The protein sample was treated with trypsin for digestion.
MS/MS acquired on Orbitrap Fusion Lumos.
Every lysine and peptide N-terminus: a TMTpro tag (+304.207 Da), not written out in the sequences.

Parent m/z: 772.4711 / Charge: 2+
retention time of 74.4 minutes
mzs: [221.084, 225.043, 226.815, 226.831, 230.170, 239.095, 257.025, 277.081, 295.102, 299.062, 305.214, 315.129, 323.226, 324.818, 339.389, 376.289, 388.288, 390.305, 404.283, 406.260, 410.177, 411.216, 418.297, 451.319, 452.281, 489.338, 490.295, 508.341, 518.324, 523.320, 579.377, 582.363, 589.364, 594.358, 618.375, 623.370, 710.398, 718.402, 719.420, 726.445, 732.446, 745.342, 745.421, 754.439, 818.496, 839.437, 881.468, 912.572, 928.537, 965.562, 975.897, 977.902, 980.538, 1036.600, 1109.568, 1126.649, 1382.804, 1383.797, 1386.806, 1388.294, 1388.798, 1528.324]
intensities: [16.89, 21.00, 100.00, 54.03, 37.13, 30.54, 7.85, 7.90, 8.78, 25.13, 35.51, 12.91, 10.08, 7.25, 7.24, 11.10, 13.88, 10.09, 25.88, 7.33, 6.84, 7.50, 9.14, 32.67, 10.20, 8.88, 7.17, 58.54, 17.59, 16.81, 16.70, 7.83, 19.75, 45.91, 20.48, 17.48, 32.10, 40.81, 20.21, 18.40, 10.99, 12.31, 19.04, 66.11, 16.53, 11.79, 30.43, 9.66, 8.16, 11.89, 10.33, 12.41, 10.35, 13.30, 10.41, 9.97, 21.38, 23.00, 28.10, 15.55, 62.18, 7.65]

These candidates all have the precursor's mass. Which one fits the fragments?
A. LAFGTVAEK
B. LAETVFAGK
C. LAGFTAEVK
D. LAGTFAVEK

Answer: B

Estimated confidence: very high, 99%
What each peak is:
ion	m/z
y1	451.32
y2	508.34
y3	579.38
y4	726.45
y8	1126.65
b1	418.30
b2	489.34
b3	618.38
b4	719.42
b5	818.50
b6	965.56
b7	1036.60
a1	390.31
whole tag	305.21